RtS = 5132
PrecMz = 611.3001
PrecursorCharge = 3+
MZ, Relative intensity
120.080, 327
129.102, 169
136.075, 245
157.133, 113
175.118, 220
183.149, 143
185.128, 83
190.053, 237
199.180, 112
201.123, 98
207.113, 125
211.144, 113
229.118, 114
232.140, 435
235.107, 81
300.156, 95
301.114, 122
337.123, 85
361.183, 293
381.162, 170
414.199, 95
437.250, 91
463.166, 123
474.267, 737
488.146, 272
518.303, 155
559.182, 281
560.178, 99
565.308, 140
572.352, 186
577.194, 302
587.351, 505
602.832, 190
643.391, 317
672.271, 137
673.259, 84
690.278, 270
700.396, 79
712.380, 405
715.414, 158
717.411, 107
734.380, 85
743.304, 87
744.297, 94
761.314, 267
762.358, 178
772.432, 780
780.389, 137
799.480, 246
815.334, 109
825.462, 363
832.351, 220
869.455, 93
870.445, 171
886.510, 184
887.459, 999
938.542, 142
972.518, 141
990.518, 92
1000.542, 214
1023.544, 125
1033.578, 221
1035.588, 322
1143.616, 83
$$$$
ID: EM(+15.99)NDAIAALDGQILEGR
Assignment confidence: 99%
Elemental formula: C75H126N22O29S; Theoretical neutral mass: 1830.8782 Da; Neutral mass: 1830.878 Da
Interpreted peaks: 887.459 = y8, 772.432 = y7, 474.267 = y4, 587.351 = y5, 232.140 = y2, 712.380 = y14-H2O²⁺, 577.194 = b5, 361.183 = y3, 559.182 = b5-H2O, 488.146 = b4-H2O, 690.278 = b6, 761.314 = b7, 832.351 = b8, 175.118 = y1, 1000.542 = y9, 715.414 = y6, 672.271 = b6-H2O, 301.114 = int NDA, 229.118 = int LD, 157.133 = int AI-CO, 201.123 = int LD-CO, 414.199 = int NDAI, 300.156 = int DAI, 869.455 = y8-H2O, 743.304 = b7-H2O, 185.128 = int AI

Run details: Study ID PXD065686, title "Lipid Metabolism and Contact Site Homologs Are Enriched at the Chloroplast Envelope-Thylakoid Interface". The biological material was derived from Lathyrus oleraceus. Experimental condition: material: chloroplast membrane fraction; extract: sucrose gradient membrane fraction, in-gel tryptic digest. The peptides come from proteins digested with trypsin. The instrument was Orbitrap Eclipse.